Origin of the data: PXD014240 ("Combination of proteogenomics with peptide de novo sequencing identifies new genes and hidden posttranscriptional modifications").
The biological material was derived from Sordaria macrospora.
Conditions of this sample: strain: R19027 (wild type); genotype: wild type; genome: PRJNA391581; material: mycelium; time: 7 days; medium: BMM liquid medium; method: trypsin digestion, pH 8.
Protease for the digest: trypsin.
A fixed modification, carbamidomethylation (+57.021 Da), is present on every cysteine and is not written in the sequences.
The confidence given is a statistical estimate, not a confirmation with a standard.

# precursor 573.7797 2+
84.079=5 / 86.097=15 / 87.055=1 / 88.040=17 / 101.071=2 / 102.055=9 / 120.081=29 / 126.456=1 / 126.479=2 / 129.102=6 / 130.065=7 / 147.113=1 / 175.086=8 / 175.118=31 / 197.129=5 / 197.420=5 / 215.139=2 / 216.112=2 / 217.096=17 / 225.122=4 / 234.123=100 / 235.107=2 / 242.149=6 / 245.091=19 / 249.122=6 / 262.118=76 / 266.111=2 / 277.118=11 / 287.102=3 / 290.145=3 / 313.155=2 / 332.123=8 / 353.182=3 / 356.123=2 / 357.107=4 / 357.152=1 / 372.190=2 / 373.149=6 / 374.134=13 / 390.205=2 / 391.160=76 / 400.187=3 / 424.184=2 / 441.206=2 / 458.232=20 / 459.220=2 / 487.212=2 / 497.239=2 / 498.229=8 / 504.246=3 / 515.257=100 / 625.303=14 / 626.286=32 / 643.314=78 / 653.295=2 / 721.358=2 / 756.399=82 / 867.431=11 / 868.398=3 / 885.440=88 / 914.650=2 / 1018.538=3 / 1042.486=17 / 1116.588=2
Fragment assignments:
175.118,y1 +R
290.145,y2 +D
458.232,y4 +PA
515.257,y5 +G
643.314,y6 +Q
756.399,y7 +I
885.440,y8 +E
262.118,b2 +NF
391.160,b3 +E
504.246,b4 +I
441.206,y4-17
498.229,y5-17
625.303,y6-18
626.286,y6-17
313.155,y6-18^2+
867.431,y8-18
245.091,b2-17
373.149,b3-18
374.134,b3-17
87.055,a1
234.123,a2
242.149,internal IQ
249.122,internal FE-28
277.118,internal FE
86.097,Imm-L/I
88.040,Imm-D
101.071,Imm-Q
102.055,Imm-E
120.081,Imm-F
Peptide call: NFEIQGPADR
Match confidence: 0.99
Chemical formula: C49H75N15O17; Theoretical neutral mass: 1145.5465 Da; Precursor error: -1.5 ppm; Matched intensity: 87%; Protein: Actin-related protein 2/3 complex subunit 3 (SMACR_05714, A0A8S8ZR74); Position in protein: 74-83; Taxon: Sordaria macrospora